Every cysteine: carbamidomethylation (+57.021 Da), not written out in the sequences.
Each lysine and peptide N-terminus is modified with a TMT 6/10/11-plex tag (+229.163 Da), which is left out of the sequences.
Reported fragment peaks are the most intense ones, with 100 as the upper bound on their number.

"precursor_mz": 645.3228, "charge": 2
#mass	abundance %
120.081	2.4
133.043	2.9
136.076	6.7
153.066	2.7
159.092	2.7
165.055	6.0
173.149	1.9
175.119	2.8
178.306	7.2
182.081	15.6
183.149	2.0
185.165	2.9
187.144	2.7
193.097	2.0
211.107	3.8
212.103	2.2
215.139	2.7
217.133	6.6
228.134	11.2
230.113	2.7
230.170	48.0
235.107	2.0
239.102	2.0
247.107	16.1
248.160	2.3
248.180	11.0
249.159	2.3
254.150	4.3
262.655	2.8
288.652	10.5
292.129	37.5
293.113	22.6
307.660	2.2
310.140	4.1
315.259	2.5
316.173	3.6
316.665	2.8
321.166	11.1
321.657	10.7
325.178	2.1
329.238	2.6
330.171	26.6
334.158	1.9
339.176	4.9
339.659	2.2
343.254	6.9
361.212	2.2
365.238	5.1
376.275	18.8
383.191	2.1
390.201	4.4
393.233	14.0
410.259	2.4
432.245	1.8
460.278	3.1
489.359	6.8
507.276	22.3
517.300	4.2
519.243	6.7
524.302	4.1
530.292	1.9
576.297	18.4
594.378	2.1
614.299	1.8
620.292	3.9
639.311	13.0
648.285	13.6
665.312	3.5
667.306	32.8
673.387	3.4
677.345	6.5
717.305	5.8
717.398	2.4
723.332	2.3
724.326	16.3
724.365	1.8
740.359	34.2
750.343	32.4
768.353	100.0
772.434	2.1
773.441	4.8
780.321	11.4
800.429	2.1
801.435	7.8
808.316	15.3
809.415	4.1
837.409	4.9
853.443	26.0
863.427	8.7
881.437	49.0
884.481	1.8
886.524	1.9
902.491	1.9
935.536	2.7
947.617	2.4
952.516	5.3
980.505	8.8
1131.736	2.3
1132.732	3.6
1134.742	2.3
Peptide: YNCTIVQY
Conf.: 0.99
Precursor mass error: -1.1 ppm; Bonds covered: 7 of 7; From protein: Long-chain fatty acid transport protein 4 (Slc27a4, Q91VE0); Neutral mass: 1288.631 Da; Cleavage: one end was not made by the enzyme; Residues the ladder does not order: none
Peak annotations: 133.04 (imm(C(cam))), 136.08 (imm(Y)), 182.08 (y1), 230.17 (tag ion), 292.13 (y2-H2O), 293.11 (y2-NH3), 310.14 (y2), 365.24 (a1), 393.23 (b1), 507.28 (b2), 639.31 (a3), 667.31 (b3), 740.36 (a4), 750.34 (b4-H2O), 768.35 (b4), 853.44 (a5), 863.43 (b5-H2O), 881.44 (b5), 952.52 (a6), 980.51 (b6)

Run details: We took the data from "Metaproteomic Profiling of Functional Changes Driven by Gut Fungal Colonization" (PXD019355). The biological source of the sample is Mus musculus. Sample details: material: jejunal tissue. The sample was digested using trypsin. Mass spectrometer: Orbitrap Fusion Lumos. Fragmentation method: HCD.